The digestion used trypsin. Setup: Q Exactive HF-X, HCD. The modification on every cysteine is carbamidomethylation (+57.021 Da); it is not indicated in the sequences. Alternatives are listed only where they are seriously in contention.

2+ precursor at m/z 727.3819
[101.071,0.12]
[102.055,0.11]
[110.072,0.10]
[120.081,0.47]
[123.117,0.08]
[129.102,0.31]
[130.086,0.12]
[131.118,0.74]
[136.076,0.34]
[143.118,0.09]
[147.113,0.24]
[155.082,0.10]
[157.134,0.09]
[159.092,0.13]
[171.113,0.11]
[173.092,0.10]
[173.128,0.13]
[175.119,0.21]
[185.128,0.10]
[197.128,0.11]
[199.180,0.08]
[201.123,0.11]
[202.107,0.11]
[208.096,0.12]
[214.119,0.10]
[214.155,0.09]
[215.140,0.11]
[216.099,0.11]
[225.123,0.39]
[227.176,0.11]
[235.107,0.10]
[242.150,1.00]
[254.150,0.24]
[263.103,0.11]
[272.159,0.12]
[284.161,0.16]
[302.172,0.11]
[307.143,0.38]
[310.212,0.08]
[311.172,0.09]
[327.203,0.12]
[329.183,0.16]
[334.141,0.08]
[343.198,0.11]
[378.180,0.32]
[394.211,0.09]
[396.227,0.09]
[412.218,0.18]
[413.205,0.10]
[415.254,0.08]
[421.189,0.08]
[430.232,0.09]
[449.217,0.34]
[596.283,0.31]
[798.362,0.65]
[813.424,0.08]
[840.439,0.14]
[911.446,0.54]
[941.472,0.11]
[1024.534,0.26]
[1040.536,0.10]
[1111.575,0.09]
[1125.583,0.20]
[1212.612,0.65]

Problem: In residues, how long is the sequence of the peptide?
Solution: 13 amino acid residues.

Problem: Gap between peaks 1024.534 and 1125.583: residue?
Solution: Between the peaks lies a gap of 101.049, matching threonine (T), for which the residue mass is 101.048.

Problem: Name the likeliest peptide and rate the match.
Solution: LQSTLIAMFAACK [99%]

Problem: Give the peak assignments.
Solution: 147.11 y(1), 307.14 y(2), 378.18 y(3), 449.22 y(4), 596.28 y(5), 798.36 y(7), 911.45 y(8), 1024.53 y(9), 1125.58 y(10), 1212.61 y(11), 242.15 b(2), 329.18 b(3), 430.23 b(4), 129.10 y(1)-H2O, 130.09 y(1)-NH3, 225.12 b(2)-NH3, 311.17 b(3)-H2O, 412.22 b(4)-H2O, 413.21 b(4)-NH3, 214.16 a(2), 157.13 internal IA-CO, 185.13 internal IA, 197.13 internal TL-H2O, 199.18 internal LI-CO, 215.14 internal TL, 216.10 internal QS, 227.18 internal LI, 284.16 internal STL-H2O, 302.17 internal STL, 415.25 internal STLI, 421.19 internal AMFA, 101.07 Imm-Q, 120.08 Imm-F